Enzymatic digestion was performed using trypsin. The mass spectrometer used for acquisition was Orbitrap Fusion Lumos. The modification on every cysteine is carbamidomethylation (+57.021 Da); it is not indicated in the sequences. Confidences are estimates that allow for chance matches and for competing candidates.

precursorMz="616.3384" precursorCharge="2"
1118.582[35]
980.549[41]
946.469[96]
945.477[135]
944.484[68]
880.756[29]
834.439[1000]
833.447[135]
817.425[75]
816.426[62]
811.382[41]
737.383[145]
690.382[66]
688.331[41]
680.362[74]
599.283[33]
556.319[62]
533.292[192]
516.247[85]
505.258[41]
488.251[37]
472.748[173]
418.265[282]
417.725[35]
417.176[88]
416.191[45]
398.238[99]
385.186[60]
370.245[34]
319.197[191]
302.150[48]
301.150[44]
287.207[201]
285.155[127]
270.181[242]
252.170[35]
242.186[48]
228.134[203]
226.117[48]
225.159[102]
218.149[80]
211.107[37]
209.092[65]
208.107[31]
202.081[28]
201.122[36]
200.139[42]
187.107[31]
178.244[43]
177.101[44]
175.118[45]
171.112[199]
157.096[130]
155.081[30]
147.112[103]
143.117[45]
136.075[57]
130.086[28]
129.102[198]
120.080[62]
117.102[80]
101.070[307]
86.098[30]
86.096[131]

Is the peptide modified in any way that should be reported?
Yes. Modification entry: deamidation on N8.

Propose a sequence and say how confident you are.
- LGVQPGFN[Deamidated]VTAK, confident, 99%

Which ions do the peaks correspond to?
86.096 -> immonium L/I, 101.070 -> immonium Q, 120.080 -> immonium F, 129.102 -> y1-H2O, 130.086 -> y1-NH3, 143.117 -> a2, 147.112 -> y1, 155.081 -> PG internal, 157.096 -> GV internal, 171.112 -> b2, 200.139 -> y2-H2O, 201.122 -> y2-NH3, 218.149 -> y2, 226.117 -> QP internal, 228.134 -> VQ internal, 242.186 -> a3, 252.170 -> b3-H2O, 270.181 -> b3, 285.155 -> GVQ internal, 302.150 -> PGF internal, 319.197 -> y3, 370.245 -> a4, 398.238 -> b4, 417.176 -> PGFN[Deamidated] internal, 417.725 -> y8^2, 418.265 -> y4, 472.748 -> y9-H2O^2, 516.247 -> PGFN[Deamidated]V internal, 533.292 -> y5, 680.362 -> y6, 737.383 -> y7, 816.426 -> y8-H2O, 834.439 -> y8, 944.484 -> y9-H2O, 1118.582 -> y11

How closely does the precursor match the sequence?
The calculated m/z comes out at 616.3377, for an error of +1.1 ppm.

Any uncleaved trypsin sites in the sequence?
Missed sites: 0.